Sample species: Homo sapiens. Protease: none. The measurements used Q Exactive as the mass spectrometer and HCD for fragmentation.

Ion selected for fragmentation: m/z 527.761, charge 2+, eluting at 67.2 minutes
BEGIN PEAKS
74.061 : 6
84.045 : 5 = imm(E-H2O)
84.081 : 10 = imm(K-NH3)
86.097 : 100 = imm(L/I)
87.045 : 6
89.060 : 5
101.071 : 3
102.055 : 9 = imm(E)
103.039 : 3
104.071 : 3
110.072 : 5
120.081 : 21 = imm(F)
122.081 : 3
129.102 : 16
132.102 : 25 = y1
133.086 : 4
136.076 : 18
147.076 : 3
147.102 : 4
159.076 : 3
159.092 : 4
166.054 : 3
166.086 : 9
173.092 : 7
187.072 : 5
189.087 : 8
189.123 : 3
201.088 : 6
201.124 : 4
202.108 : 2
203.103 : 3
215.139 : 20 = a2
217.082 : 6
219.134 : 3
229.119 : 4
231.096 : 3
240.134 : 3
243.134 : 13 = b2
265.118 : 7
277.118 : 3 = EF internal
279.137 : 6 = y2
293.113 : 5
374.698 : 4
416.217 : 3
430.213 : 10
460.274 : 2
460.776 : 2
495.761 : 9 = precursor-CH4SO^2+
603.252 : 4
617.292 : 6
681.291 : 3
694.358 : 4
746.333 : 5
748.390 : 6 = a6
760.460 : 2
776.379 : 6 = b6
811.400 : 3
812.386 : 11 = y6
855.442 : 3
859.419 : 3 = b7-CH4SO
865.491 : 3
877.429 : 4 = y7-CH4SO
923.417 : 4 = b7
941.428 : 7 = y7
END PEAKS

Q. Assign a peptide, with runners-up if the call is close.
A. IEKEEFM[Oxidation]L [highly likely]

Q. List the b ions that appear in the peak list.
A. b2, b6 and b7.

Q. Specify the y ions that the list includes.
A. y1, y2, y6 and y7.